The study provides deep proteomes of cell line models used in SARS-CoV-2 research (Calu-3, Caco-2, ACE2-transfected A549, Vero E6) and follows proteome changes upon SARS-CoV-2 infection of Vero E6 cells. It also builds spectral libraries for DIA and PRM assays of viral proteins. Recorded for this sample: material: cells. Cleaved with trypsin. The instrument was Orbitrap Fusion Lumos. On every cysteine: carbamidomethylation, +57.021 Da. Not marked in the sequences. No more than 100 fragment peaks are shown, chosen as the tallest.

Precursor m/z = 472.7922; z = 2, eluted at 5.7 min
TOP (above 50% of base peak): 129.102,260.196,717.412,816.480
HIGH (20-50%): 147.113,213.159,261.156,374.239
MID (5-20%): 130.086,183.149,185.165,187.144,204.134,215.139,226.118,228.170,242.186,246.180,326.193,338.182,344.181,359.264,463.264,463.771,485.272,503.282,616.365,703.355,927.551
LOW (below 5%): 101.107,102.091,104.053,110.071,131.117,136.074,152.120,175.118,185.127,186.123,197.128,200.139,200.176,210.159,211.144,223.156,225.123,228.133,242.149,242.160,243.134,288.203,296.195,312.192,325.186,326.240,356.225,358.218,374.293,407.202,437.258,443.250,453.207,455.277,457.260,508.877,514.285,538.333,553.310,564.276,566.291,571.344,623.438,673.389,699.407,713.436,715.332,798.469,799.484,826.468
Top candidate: KLSLELGGK [near certain, 99%]
Modified residues: none
Chemical formula: C42H77N11O13
Calculated monoisotopic mass: 943.5702 Da
Mass error: -0.4 ppm
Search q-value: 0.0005
Neutral mass: 943.570 Da
Order not fixed by the main ion series: none
Peak identities: y1 +K = 147.113, y2 +G = 204.134, y3 +G = 261.156, y4 +L = 374.239, y5 +E = 503.282, y6 +L = 616.365, y8 +LS = 816.480, b2 +KL = 242.186, b5 +SLE = 571.344, b8 +LGG = 798.469, y1-H2O = 129.102, y1-NH3 = 130.086, y2-H2O = 186.123, y5-H2O = 485.272, b3-NH3 = 312.192, a1 = 101.107, int LGG = 228.133, int LSLE = 443.250